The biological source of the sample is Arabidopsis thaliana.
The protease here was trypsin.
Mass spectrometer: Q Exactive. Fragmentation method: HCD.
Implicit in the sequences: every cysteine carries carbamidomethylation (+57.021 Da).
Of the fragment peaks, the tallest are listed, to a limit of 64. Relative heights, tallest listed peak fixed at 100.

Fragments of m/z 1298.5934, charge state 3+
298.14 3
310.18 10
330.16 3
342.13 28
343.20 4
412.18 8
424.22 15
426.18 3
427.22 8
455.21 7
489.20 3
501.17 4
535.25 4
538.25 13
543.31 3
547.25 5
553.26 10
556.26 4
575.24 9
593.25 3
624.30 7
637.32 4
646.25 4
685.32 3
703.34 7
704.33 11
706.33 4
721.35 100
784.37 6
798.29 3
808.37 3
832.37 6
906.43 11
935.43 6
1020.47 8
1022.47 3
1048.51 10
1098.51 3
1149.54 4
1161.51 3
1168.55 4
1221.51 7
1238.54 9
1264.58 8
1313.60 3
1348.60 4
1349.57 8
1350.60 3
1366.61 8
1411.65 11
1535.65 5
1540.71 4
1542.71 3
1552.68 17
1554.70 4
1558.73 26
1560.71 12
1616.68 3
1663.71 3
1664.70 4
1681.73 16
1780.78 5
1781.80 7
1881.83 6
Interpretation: DKVSLTCMITDFFPEDITVEWQW[Dioxidation]NGQPAENYK
Estimated probability: 90%
Lower-ranked matches: none close
Modifications: dioxidation on W23 | Elemental formula: C174H253N41O57S2 | Precursor error: -0.4 ppm | Bonds covered: 20 of 31 | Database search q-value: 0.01 | Order taken from the database: D1-V3, S4-L5, T6-M8, T10-D11, P14-I17, G25-Q26, Y31-K32
Explained peaks:
* 310.18 = y2
* 424.22 = y3
* 553.26 = y4
* 624.30 = y5
* 721.35 = y6
* 906.43 = y8
* 1020.47 = y9
* 1238.54 = y10
* 1366.61 = y11
* 1552.68 = y12
* 1681.73 = y13
* 1780.78 = y14
* 1881.83 = y15
* 343.20 = b3
* 543.31 = b5
* 935.43 = b8
* 1048.51 = b9
* 1264.58 = b11
* 1411.65 = b12
* 706.33 = b12 2+
* 1558.73 = b13
* 535.25 = y4-H2O
* 703.34 = y6-H2O
* 704.33 = y6-NH3
* 1221.51 = y10-NH3
* 1348.60 = y11-H2O
* 1349.57 = y11-NH3
* 1535.65 = y12-NH3
* 1663.71 = y13-H2O
* 1664.70 = y13-NH3
* 1616.68 = y26-H2O 2+
* 1540.71 = b13-H2O
* 1098.51 = b19-NH3 2+
* 330.16 = ITD internal
* 342.13 = PED internal
* 412.18 = PAEN internal
* 455.21 = PEDI internal
* 489.20 = FPED internal
* 556.26 = PEDIT internal